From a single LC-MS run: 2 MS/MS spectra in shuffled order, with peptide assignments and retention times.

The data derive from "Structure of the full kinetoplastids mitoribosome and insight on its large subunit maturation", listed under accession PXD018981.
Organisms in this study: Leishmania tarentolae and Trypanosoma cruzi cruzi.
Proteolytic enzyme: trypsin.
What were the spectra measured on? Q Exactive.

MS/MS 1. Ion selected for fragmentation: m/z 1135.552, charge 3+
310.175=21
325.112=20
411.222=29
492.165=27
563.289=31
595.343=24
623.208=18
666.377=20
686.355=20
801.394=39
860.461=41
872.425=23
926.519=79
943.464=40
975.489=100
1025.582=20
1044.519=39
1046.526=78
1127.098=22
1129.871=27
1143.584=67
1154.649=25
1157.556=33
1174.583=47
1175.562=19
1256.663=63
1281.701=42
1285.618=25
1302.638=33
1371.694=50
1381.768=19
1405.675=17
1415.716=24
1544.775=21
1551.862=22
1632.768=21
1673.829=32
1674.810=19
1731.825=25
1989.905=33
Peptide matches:
  IRTWEDAATVLDC(+57.02)TVEELQQAN(+0.98)GHAALTYK 0.99
Ion assignments:
mz,ion
310.18,y2
411.22,y3
595.34,y5
666.38,y6
860.46,y8
975.49,y9
1046.53,y10
1174.58,y11
1302.64,y12
1415.72,y13
1544.78,y14
1673.83,y15
686.36,b5
801.39,b6
872.43,b7
943.46,b8
1044.52,b9
1143.58,b10
1256.66,b11
1371.69,b12
1632.77,b14
1731.83,b15
1989.91,b17
1405.68,b25^2
1157.56,y11-17
1285.62,y12-17
563.29,b10-18^2
1129.87,parent-17^3
Recorded at 137.3 min

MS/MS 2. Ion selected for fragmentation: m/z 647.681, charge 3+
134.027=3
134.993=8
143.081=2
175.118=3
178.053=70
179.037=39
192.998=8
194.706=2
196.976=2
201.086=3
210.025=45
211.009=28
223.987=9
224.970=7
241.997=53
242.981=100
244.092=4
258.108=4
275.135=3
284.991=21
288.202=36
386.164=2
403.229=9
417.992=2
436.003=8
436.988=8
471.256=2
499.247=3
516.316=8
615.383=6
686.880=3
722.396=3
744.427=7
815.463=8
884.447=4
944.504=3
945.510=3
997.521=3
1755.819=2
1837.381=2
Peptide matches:
  AADQLAKEGIEAEVIN(+0.98)LR 0.99
Ion assignments:
mz,ion
175.12,y1
288.20,y2
403.23,y3
516.32,y4
615.38,y5
744.43,y6
815.46,y7
944.50,y8
143.08,b2
258.11,b3
386.16,b4
499.25,b5
884.45,b9
997.52,b10
471.26,a5
945.51,y8 M+1
Recorded at 109.7 min